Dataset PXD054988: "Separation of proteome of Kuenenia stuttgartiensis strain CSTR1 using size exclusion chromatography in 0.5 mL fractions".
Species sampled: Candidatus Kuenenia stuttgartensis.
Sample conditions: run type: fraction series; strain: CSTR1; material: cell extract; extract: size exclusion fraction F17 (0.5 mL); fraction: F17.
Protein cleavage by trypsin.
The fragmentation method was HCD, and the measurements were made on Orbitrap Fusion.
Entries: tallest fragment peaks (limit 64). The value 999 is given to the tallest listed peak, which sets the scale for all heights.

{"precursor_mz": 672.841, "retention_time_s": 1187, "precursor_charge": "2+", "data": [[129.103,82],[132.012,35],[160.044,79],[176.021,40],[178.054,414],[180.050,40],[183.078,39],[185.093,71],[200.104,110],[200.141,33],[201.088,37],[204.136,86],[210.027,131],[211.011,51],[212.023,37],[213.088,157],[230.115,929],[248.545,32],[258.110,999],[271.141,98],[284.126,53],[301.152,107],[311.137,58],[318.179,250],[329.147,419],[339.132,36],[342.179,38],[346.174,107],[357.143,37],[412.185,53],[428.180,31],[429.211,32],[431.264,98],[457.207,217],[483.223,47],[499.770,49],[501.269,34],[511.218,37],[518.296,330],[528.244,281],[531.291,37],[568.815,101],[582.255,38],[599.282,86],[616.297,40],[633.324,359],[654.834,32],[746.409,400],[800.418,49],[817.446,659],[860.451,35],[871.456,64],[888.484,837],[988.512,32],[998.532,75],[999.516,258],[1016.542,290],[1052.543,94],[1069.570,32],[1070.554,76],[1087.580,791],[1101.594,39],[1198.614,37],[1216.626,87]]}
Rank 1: [+57.0215]-AEAQAALDSLNGK
Estimated confidence: more likely than not, 70%
Explained peaks: y1-18 at 129.103, internal EA-18 at 183.078, internal AQ at 200.104, internal EA at 201.088, y2 at 204.136, a2 at 230.115, b2 at 258.110, internal AQA at 271.141, a3 at 301.152, b3-18 at 311.137, y3 at 318.179, b3 at 329.147, internal AQAA at 342.179, a4 at 429.211, y4 at 431.264, b4 at 457.207, y10-18(2+) at 499.770, y5-17 at 501.269, b5-17 at 511.218, y5 at 518.296, b5 at 528.244, b6-17 at 582.255, b6 at 599.282, y6-17 at 616.297, y6 at 633.324, y7 at 746.409, y8-17 at 800.418, y8 at 817.446, y9-17 at 871.456, y9 at 888.484, y10-18 at 998.532, y10-17 at 999.516, y10 at 1016.542, y11-18 at 1069.570, y11-17 at 1070.554, y11 at 1087.580, y12-18 at 1198.614, y12 at 1216.626